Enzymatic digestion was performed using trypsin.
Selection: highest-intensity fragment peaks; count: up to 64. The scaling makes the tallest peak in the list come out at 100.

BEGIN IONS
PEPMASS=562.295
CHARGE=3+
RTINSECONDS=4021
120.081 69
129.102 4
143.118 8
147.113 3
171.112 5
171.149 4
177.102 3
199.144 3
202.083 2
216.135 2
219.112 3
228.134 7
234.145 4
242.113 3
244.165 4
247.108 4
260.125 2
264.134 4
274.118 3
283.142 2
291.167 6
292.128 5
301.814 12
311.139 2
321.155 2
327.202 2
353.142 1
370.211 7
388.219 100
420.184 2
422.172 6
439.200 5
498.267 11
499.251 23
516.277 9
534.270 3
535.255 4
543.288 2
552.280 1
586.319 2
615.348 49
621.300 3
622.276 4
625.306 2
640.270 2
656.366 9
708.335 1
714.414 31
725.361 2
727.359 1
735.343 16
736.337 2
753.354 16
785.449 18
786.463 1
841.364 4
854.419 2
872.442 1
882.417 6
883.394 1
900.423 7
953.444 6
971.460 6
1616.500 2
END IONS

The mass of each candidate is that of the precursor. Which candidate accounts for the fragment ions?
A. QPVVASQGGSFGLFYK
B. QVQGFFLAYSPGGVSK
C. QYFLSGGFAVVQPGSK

Best fit: C
The matched b and y ions number 2 for A, 3 for B and 14 for C.

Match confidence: near certain
Labelled peaks:
y1+	147.113
y2+	234.145
y3+	291.167
y4+	388.219
y5+	516.277
y6+	615.348
y7+	714.414
y8+	785.449
b2+	292.128
b3+	439.200
b4+	552.280
b7+	753.354
b8+	900.423
b9+	971.460
y1-H2O+	129.102
y2-H2O+	216.135
y4-H2O+	370.211
y5-H2O+	498.267
y5-NH3+	499.251
b2-H2O+	274.118
b3-NH3+	422.172
b4-H2O+	534.270
b4-NH3+	535.255
b5-H2O+	621.300
b7-H2O+	735.343
b8-H2O+	882.417
b8-NH3+	883.394
b9-H2O+	953.444
a2+	264.134
a7+	725.361
internal AV-CO	143.118
internal AV	171.112
internal VV-CO	171.149
internal VV	199.144
internal SGG	202.083
internal FA	219.112
internal VQ	228.134
internal PGS	242.113
internal QPG	283.142
internal YF	311.139
internal VVQ	327.202
Imm-F	120.081